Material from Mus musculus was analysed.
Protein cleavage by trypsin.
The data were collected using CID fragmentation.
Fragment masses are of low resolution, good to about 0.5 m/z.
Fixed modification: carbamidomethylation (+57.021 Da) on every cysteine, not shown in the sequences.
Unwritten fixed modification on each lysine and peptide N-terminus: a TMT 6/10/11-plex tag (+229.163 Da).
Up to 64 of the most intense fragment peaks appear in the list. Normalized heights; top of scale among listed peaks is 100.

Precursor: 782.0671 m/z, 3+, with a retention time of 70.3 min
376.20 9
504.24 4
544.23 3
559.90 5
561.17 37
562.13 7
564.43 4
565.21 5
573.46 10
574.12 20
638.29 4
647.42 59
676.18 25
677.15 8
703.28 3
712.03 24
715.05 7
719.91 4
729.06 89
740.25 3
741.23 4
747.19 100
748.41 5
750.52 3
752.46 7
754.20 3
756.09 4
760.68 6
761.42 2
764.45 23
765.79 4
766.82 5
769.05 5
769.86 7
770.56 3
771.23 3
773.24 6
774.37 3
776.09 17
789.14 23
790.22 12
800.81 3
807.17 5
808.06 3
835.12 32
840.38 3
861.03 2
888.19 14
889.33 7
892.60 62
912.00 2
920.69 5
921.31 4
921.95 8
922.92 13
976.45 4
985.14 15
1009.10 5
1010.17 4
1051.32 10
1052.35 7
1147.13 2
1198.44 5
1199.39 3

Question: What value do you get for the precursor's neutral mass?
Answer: 2343.179 Da, i.e. (m/z − 1.00728) × 3.

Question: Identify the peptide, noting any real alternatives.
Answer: DYIADDSHFYVLDGQK [almost certain, 99%]

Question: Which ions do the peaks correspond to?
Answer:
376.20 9 y1
504.24 4 y2
544.23 3 none
559.90 5 none
561.17 37 y3
562.13 7 y3+i
564.43 4 none
565.21 5 none
573.46 10 none
574.12 20 b8^2
638.29 4 none
647.42 59 b9^2
676.18 25 y4
677.15 8 y4+i
703.28 3 none
712.03 24 y10^2
715.05 7 none
719.91 4 none
729.06 89 b10^2
740.25 3 none
741.23 4 none
747.19 100 none
748.41 5 none
750.52 3 none
752.46 7 none
754.20 3 none
756.09 4 none
760.68 6 none
761.42 2 none
764.45 23 none
765.79 4 none
766.82 5 none
769.05 5 none
769.86 7 none
770.56 3 none
771.23 3 y5-H2O
773.24 6 none
774.37 3 none
776.09 17 p-H2O^3
789.14 23 y5 or b5-H2O
790.22 12 none
800.81 3 none
807.17 5 b5
808.06 3 b5+i
835.12 32 b12^2
840.38 3 none
861.03 2 none
888.19 14 y6
889.33 7 y6+i
892.60 62 b13^2
912.00 2 none
920.69 5 b14^2
921.31 4 none
921.95 8 none
922.92 13 none
976.45 4 none
985.14 15 b15^2
1009.10 5 none
1010.17 4 none
1051.32 10 y7
1052.35 7 y7+i
1147.13 2 none
1198.44 5 y8
1199.39 3 y8+i

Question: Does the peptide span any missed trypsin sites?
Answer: None.

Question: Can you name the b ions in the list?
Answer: b5, b8, b9, b10, b12, b13, b14 and b15.

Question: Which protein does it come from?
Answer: Sodium channel protein type 3 subunit alpha (Scn3a, A2ASI5), residues 317 to 332.